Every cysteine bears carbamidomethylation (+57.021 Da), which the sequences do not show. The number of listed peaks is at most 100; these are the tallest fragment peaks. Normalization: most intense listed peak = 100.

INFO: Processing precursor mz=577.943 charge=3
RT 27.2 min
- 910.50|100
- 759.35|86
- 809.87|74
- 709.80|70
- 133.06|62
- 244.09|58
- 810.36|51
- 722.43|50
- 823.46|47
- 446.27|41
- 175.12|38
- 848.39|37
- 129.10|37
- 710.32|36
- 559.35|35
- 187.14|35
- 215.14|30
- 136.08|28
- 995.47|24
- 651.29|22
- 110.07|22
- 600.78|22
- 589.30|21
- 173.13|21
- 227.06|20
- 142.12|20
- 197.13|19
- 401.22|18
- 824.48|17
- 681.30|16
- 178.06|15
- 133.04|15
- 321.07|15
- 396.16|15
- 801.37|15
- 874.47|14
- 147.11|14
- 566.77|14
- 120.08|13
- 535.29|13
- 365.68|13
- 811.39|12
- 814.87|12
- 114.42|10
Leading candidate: ITVGNDHFCVSTPER 99%
Modifications: only the fixed ones
Protein: Zinc finger protein 318 (ZNF318, Q5VUA4)
Order not fixed by the main ion series: N5-D6, C9-V10, S11-T12, P13-E14
Fragment assignments:
y1	175.12
y3	401.22
y5	589.30
y7	848.39
y8	995.47
y9^2+	566.77
y11^2+	681.30
y12^2+	709.80
y13^2+	759.35
y14^2+	809.87
b2	215.14
y14-NH3^2+	801.37
b2-H2O	197.13
a2	187.14
imm H	110.07
imm F	120.08
imm C(cam)	133.04

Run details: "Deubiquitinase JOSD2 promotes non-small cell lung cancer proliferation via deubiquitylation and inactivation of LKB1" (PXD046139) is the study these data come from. Organism: Homo sapiens. Recorded for this sample: material: cell lysate affinity pull-down. Proteolysis was carried out with trypsin. These are HCD spectra acquired on Q Exactive Plus.